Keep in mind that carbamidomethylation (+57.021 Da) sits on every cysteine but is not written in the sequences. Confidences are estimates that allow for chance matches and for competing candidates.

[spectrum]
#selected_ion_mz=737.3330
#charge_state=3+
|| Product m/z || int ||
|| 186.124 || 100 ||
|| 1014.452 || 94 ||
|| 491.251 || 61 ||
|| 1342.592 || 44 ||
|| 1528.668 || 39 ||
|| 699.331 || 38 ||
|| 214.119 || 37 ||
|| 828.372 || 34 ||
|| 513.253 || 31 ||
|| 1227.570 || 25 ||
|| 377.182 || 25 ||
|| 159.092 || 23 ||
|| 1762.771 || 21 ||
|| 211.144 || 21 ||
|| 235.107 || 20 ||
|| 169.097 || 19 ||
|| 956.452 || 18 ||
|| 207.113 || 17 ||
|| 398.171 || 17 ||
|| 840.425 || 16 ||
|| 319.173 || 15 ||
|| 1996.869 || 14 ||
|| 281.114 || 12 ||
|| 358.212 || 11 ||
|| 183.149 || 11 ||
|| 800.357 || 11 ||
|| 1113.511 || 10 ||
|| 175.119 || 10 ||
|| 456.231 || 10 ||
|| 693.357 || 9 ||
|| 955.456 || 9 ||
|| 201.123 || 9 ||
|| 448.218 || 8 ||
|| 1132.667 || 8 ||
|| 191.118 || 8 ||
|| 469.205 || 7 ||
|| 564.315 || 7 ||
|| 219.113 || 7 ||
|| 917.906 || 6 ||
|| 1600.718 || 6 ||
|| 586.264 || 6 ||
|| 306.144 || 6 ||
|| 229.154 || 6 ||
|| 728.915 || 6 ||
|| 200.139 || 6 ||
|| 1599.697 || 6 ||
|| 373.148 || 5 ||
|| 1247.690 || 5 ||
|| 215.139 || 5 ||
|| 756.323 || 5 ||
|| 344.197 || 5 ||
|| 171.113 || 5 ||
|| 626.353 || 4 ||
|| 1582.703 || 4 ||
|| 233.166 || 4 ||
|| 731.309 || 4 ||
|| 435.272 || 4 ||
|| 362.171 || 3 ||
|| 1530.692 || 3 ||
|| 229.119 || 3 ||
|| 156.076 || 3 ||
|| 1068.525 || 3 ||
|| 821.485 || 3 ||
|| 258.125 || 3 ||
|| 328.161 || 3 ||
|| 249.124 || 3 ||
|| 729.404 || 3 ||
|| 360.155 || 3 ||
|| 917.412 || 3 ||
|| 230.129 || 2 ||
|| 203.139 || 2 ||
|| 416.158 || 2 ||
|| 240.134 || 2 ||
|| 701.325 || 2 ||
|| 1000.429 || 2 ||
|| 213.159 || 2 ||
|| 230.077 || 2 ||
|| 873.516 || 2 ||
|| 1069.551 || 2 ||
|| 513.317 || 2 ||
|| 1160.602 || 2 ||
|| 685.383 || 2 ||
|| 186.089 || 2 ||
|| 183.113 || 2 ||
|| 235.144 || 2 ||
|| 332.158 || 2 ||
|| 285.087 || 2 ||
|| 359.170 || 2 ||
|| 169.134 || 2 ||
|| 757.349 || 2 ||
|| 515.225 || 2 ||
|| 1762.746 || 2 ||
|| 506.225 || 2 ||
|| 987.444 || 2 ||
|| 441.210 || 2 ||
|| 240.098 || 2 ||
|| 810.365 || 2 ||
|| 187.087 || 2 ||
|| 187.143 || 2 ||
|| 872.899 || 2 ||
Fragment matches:
175.12 y1
319.17 y3
456.23 y4
513.25 y5
699.33 y6
828.37 y7
1014.45 y8
1113.51 y9
1227.57 y10
1342.59 y11
1528.67 y12
1599.70 y13
800.36 y13++
1762.77 y14
917.41 y15++
1996.87 y16
214.12 b2
377.18 b3
448.22 b4
810.37 y7-H2O
756.32 y12-NH3++
359.17 b3-H2O
360.16 b3-NH3
186.12 a2
207.11 int YA-CO
230.08 int DN
230.13 int AW-CO
235.11 int YA
258.13 int AW
306.14 int AYA
373.15 int AWD
398.17 int YAY
416.16 int WDN
469.21 int YAYA
515.23 int WDNV
159.09 imm W
Top candidate: NVYAYAWDNVWEWGHGSR (very high, 99%)
Calculated mass: 2208.9766 Da
Intensity explained: 65%
Bonds covered: 15 of 17
Neutral mass: 2208.977 Da
Stretches of unproven order: N1-V2, G16-S17

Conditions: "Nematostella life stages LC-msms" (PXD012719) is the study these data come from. Sample organism: Nematostella vectensis. The study compares proteomes, especially toxin abundances, across life stages of the sea anemone Nematostella vectensis. Unfertilized eggs (4 replicates) were re-run separately from other stages to avoid carry-over of abundant adult toxins, and one adult female sample was re-run for comparability with the earlier dataset. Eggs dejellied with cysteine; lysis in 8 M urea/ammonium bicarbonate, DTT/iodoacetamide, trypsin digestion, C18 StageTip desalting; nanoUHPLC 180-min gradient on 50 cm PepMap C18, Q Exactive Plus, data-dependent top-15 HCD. The sample was digested using trypsin. These are deconvoluted peaks, so an ion of higher charge, the precursor included, can appear at its 1+ m/z.